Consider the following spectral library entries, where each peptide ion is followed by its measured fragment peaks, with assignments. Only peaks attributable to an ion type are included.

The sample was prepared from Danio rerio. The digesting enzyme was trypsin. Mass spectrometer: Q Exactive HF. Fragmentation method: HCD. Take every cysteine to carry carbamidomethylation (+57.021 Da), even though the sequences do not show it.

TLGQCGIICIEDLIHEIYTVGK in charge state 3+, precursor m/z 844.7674
110.07	14	H immonium
129.10	17	y1-H2O
130.09	6	y1-NH3
133.04	6	C(cam) immonium
136.08	12	Y immonium
147.11	10	y1
186.09	13	internal GQ
187.14	100	a2
204.13	24	y2
215.14	36	b2
218.06	6	internal CG
272.16	6	b3
274.12	7	internal IC
303.20	10	y3
331.14	20	internal CGI
346.12	8	internal GQC
400.22	8	b4
404.25	12	y4
444.23	7	internal CGII
473.75	6	y8^2+
567.32	9	y5
680.40	9	y6
809.44	13	y7
901.97	32	y15^2+
946.50	26	y8
987.03	17	y17^2+
1059.58	12	y9
1067.04	20	y18^2+
1159.59	11	y20^2+
1172.67	5	y10
1287.69	8	y11
1416.74	17	y12
1529.83	10	y13
1689.86	14	y14
1802.93	7	y15
Confidence: 99%

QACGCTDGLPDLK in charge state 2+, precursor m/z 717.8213
129.10	84	y1-H2O
130.09	30	y1-NH3
133.04	77	C(cam) immonium
147.11	63	y1
172.11	30	a2
200.10	36	b2
260.20	69	y2
360.13	29	b3
417.16	25	b4
472.28	100	y4
708.82	65	precursor-H2O^2+
858.45	31	y8
1235.53	33	y11
Confidence: 99%

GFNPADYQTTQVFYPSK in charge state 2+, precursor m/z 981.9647
120.08	25	F immonium
129.10	18	y1-H2O
136.08	19	Y immonium
147.11	17	y1
177.10	26	a2
205.10	15	b2
284.13	28	internal PAD
313.18	14	y3-H2O
319.14	17	b3
331.20	100	y3
416.19	12	b4
494.26	30	y4
641.33	17	y5
740.39	15	y6
822.90	32	y14^2+
969.49	19	y8
1070.56	22	y9
1198.60	29	y10
1361.66	23	y11
1476.68	30	y12
1644.79	18	y14
Confidence: 99%

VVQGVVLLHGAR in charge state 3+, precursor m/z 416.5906
110.07	31	H immonium
158.09	22	y1-NH3
171.15	100	a2
175.12	58	y1
199.15	31	b2
220.62	19	y4^2+
285.16	25	internal VQG
303.18	34	y3
333.71	30	y6^2+
367.20	20	b4-NH3
383.24	16	y7^2+
440.24	51	y4
461.29	13	y9^2+
483.29	21	b5
516.81	37	y10-NH3^2+
553.32	54	y5
666.41	61	y6
765.47	46	y7
864.55	13	y8
921.56	12	y9
Confidence: 99%